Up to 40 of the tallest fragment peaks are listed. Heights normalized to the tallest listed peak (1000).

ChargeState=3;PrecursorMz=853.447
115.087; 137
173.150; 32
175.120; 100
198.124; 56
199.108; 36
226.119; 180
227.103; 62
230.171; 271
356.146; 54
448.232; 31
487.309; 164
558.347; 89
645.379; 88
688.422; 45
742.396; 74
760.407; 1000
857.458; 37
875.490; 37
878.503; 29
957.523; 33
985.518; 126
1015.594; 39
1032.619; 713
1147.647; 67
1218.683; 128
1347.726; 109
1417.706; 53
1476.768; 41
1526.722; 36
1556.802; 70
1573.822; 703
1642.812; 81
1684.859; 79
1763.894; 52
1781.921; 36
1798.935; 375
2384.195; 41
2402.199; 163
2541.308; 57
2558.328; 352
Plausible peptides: {"[+229.1629]-KEASDPQPEEADGGLK[+229.1629]SWR": "very likely, 85%", "K[+229.1629]EASDPQPEEADGGLK[+229.1629]SWR": "long shot, 15%"}
The peaks do not settle the modification site.
Modifications: a TMT 6/10/11-plex tag on the N-terminus and a TMT 6/10/11-plex tag on K16
Organism: Homo sapiens
Observed mass: 2557.319 Da
Stretches of unproven order: K1-E2, G13-K16, S17-W18
Marked peaks for the first candidate:
* 175.120 = y1
* 198.124 = int. PQ-CO
* 199.108 = int. PE-CO
* 226.119 = int. PQ
* 227.103 = int. PE
* 230.171 = intact tag
* 356.146 = int. PEE
* 448.232 = y3
* 487.309 = b2
* 558.347 = b3
* 645.379 = b4
* 742.396 = b5-H2O
* 760.407 = b5
* 857.458 = b6
* 957.523 = a7
* 985.518 = b7
* 1015.594 = y7-NH3
* 1032.619 = y7
* 1147.647 = y8
* 1218.683 = y9
* 1347.726 = y10
* 1476.768 = y11
* 1526.722 = b12
* 1556.802 = y12-NH3
* 1573.822 = y12
* 1684.859 = y13-NH3
* 1781.921 = y14-NH3
* 1798.935 = y14
* 2558.328 = p

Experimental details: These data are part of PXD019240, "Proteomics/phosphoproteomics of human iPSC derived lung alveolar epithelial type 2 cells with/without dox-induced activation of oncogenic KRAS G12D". Sample species: Homo sapiens. Sample details: strain: iPSC line with NKX2-1 GFP and SFTPC tdTomato reporters; material: iPSC-derived alveolar epithelial type 2 cells; genotype: doxycycline-inducible KRAS G12D in AAVS1; extract: whole proteome; tmt mix: doxycycline vs vehicle. The digesting enzyme was trypsin. Run on Q Exactive HF-X. Fragments with a clear isotope pattern were recalculated as singly charged ions.